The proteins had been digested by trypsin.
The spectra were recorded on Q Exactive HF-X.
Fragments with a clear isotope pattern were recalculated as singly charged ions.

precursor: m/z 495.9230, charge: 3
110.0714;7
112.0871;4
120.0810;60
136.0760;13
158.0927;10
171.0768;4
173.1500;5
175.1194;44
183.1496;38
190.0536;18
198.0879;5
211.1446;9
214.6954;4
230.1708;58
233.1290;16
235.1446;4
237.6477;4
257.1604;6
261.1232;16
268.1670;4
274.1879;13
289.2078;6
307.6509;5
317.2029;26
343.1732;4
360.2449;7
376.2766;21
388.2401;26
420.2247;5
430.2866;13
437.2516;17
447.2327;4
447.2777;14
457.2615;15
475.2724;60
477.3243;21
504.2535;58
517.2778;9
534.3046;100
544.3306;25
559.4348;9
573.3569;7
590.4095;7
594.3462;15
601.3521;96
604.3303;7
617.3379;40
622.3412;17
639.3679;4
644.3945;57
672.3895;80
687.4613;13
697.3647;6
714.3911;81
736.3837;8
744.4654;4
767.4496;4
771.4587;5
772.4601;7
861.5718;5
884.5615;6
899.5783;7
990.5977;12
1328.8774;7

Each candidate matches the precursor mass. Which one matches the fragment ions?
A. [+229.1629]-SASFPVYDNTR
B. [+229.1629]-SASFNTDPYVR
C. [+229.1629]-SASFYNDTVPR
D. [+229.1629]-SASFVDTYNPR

B, that is, [+229.1629]-SASFNTDPYVR. The number of matched b and y ions is 5 for A, 9 for B, 5 for C and 5 for D.

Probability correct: 0.99
Interpreted peaks: y1 +R (175.12), y2 +V (274.19), y3 +Y (437.25), y4 +P (534.30), b1 +[+229.1629]-S (317.20), b2 +A (388.24), b3 +S (475.27), b4 +F (622.34), b5 +N (736.38), y1-NH3 (158.09), y2-NH3 (257.16), y3-NH3 (420.22), y4-NH3 (517.28), b3-H2O (457.26), b4-H2O (604.33), a1 (289.21), a2 (360.24), a3 (447.28), a4 (594.35), imm R-NH3 (112.09), imm F (120.08), imm Y (136.08), intact tag (230.17)